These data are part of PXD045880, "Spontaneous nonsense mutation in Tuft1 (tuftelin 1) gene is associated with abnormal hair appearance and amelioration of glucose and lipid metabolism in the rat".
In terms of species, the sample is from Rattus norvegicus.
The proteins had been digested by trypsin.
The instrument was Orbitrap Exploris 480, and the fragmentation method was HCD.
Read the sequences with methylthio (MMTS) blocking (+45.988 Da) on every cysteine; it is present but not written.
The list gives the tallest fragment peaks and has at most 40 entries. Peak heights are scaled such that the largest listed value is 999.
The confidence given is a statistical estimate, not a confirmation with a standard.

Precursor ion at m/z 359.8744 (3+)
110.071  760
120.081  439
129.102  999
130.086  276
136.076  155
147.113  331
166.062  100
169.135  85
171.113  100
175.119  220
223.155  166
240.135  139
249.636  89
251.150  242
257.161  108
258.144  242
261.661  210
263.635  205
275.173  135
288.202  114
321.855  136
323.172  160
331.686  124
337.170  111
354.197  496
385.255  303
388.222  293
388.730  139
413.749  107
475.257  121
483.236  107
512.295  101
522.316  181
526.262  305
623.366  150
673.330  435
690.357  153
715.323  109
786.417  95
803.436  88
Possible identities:
* KREEFIQK: 99%
PTMs: none
Elemental formula: C48H80N14O14
Calculated monoisotopic mass: 1076.5978 Da
Matched intensity: 51%
Backbone bonds with an ion: 4 of 7
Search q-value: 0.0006
Source protein: Signal recognition particle receptor subunit alpha (Srpra, Q3KRC3)
Residues: 212-219
Neutral mass: 1076.601 Da
Residues whose order the peaks leave open: R2-F5
Interpreted peaks:
110.071  760 "n/a"
120.081  439 "immonium F"
129.102  999 "y1-H2O+"
130.086  276 "y1-NH3+"
136.076  155 "n/a"
147.113  331 "y1+"
166.062  100 "n/a"
169.135  85 "n/a"
171.113  100 "n/a"
175.119  220 "n/a"
223.155  166 "n/a"
240.135  139 "n/a"
249.636  89 "n/a"
251.150  242 "n/a"
257.161  108 "y2-H2O+"
258.144  242 "y2-NH3+"
261.661  210 "n/a"
263.635  205 "b4-NH3++"
275.173  135 "y2+"
288.202  114 "n/a"
321.855  136 "n/a"
323.172  160 "n/a"
331.686  124 "n/a"
337.170  111 "b5-NH3++"
354.197  496 "precursor-NH3+++"
385.255  303 "n/a"
388.222  293 "n/a"
388.730  139 "n/a"
413.749  107 "n/a"
475.257  121 "y7++"
483.236  107 "n/a"
512.295  101 "n/a"
522.316  181 "n/a"
526.262  305 "b4-NH3+"
623.366  150 "n/a"
673.330  435 "b5-NH3+"
690.357  153 "b5+"
715.323  109 "n/a"
786.417  95 "b6-NH3+"
803.436  88 "b6+"